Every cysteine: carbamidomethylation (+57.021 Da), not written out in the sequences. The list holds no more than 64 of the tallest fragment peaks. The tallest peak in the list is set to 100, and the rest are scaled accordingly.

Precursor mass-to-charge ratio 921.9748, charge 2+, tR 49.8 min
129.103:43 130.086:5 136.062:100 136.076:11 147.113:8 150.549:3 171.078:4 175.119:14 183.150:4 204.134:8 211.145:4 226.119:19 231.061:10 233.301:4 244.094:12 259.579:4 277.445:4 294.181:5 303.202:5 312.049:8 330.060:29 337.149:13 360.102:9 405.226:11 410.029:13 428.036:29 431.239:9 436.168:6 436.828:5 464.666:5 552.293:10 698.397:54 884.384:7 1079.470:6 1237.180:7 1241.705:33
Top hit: DDENKPLVYAPGLHFK
Match probability: 0.90
Backbone bonds with an ion: 7 of 15; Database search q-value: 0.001; Observed mass: 1841.935 Da
Ion assignments: [(129.103, "y1-18"), (130.086, "y1-17"), (136.076, "imm. Y"), (147.113, "y1"), (226.119, "internal APG"), (231.061, "b2"), (294.181, "y2"), (360.102, "b3"), (405.226, "internal PGLH"), (431.239, "y3"), (552.293, "internal PGLHF"), (698.397, "y6"), (1241.705, "y11")]

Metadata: Runs appear to be phosphoproteomic analyses (HAMMOC phosphopeptide enrichment) of Klebsiella pneumoniae and a magA-related sample. Proteins were digested with trypsin.